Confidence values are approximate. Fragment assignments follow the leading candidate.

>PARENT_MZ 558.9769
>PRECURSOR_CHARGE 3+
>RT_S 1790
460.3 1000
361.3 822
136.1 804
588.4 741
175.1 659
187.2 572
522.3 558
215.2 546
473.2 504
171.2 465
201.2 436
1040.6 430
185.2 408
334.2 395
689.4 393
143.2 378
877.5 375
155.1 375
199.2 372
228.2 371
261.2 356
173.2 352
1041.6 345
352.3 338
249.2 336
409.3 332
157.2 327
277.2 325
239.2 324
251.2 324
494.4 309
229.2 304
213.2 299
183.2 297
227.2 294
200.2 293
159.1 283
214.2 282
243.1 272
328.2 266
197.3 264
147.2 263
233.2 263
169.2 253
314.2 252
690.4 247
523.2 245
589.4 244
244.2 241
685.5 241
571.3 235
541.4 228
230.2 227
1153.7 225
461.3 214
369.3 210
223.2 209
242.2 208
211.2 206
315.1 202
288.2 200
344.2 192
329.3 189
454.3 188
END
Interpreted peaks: y_1 175.1; y_3 361.3; y_4 460.3; y_5 588.4; y_6 689.4; y_8 877.5; y_9 1040.6; y_10 1153.7; b_2 171.2; b_5 522.3; y_1-H2O 157.2; y_3-NH3 344.2; y_5-NH3 571.3; a_2 143.2; Imm-Y 136.1; y_4 M+1 461.3; b_5 M+1 523.2; y_5 M+1 589.4; y_9 M+1 1041.6
Best candidate: IGLTHLYSTTQVSVR
Probability correct: 99%
Close rivals: -
Modified residues: none
Chemical formula: C74H123N21O23
Theoretical neutral mass: 1673.9101 Da
Precursor error: -0.7 ppm
Backbone bonds with an ion: 9 of 14
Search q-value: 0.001

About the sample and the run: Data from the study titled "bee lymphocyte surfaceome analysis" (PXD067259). This sample is of Apis mellifera origin. Sample conditions: material: hemocytes; extract: cell-surface tryptic shaving peptides. Proteins were proteolysed with trypsin. Acquisition details: instrument Orbitrap Exploris 240, fragmentation HCD. Fragment masses are of low resolution, good to about 0.5 m/z.